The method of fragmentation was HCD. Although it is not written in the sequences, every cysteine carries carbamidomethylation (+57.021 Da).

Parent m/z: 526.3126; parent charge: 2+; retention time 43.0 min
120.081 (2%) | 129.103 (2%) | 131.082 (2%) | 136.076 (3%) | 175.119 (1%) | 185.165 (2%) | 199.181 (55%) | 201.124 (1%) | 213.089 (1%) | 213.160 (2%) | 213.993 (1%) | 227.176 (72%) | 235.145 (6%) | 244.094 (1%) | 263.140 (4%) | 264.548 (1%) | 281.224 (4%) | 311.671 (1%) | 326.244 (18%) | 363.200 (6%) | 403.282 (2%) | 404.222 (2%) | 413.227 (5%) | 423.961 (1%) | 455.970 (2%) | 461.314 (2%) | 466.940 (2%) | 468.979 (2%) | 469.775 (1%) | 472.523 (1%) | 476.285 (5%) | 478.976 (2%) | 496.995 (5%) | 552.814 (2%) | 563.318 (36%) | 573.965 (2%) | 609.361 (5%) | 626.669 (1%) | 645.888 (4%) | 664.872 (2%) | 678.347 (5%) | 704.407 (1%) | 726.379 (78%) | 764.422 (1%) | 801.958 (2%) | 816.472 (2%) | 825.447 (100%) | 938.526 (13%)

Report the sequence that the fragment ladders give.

The precursor at m/z 526.3126 with charge 2+ has a neutral mass of 1050.611 Da.

The y series goes from the C-terminus, and its starting value is water plus a proton (19.018):
y1 175.119: +156.101 = R
y3 363.200: +188.081 = tentatively G + M, or S + T, order unknown
y4 476.285: +113.085 = L/I
y5 563.318: +87.033 = S
y6 726.379: +163.061 = Y
y7 825.447: +99.068 = V
y8 938.526: +113.079 = L/I
Final y -> MH+: 113.09 = L/I

The b series goes from the N-terminus, and its starting value is a proton (1.007):
b2 227.176: +226.169 = a gap consistent with L/I + L/I
b3 326.244: +99.068 = V

Combined: LLVYSL<gap 188.081>R. These steps give only the mass of each gap. L is written for L/I.

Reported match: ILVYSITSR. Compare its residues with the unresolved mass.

188.081 = TS (calculated 188.080)
Peptide mass: 1050.607 Da (calculated).

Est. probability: 99%
Peaks accounted for: Imm-Y 136.076, y1 175.119, internal LV-CO 185.165, a2 199.181, internal SI 201.124, internal LV 213.160, b2 227.176, internal VY-CO 235.145, internal VY 263.140, b3 326.244, y3 363.200, y7-H2O++ 404.222, y7++ 413.227, y8++ 469.775, y4 476.285, y5 563.318, y6 726.379, y7 825.447, y8 938.526